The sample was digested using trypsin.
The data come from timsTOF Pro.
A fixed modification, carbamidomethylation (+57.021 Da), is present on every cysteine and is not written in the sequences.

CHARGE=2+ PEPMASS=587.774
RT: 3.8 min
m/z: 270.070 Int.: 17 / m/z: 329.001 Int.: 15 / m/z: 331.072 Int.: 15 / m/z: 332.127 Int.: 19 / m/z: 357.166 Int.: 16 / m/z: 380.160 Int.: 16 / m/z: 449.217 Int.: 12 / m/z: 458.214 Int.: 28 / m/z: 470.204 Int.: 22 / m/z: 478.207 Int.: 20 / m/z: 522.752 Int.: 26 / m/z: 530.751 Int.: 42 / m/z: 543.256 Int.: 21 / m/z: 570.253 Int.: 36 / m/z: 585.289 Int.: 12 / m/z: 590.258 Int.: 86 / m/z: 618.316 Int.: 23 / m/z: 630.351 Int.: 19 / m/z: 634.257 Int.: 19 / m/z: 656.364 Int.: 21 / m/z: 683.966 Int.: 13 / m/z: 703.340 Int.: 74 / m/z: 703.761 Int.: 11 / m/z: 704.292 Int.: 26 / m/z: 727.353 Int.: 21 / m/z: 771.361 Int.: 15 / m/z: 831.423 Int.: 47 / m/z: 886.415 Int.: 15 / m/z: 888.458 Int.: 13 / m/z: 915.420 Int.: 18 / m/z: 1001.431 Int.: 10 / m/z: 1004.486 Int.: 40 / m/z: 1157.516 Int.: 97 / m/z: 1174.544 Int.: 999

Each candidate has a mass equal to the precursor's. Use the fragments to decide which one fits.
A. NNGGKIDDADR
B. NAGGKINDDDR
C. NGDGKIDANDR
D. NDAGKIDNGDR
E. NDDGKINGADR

Option C: NGDGKIDANDR.

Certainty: 0.99
Fragment matches: 270.070 = b3-NH3; 530.751 = y10^2; 585.289 = b6; 590.258 = y5; 703.340 = y6; 771.361 = b8; 831.423 = y7; 888.458 = y8; 1174.544 = parent